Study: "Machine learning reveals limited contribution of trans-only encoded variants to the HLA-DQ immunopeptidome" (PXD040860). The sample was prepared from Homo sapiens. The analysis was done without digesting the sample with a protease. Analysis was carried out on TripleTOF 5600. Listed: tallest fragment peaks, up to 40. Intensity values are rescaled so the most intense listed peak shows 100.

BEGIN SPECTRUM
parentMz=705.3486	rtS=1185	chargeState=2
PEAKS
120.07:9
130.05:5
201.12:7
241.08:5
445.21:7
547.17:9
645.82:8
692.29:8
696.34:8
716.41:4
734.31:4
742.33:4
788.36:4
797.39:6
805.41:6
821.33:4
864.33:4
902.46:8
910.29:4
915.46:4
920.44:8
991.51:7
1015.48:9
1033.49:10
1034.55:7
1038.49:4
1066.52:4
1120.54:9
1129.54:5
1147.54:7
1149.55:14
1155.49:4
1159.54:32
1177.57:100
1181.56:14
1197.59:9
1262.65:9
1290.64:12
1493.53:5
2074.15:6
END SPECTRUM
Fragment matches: 120.07 -> y1, 445.21 -> b4-H2O, 645.82 -> b12^2, 696.34 -> precursor-H2O^2, 788.36 -> b7-NH3, 805.41 -> b7, 920.44 -> b8, 1015.48 -> b9-H2O, 1033.49 -> b9, 1034.55 -> y10, 1120.54 -> b10, 1159.54 -> b11-H2O, 1177.57 -> b11, 1181.56 -> y11, 1262.65 -> y12-H2O, 1290.64 -> b12
Top candidate: EVFSDRADLSGIT, confident, 99%
Theoretical neutral mass: 1408.6834 Da | Precursor mass error: -0.6 ppm | Matched intensity: 64% | Bond coverage: 8 of 12 | Neutral mass: 1408.683 Da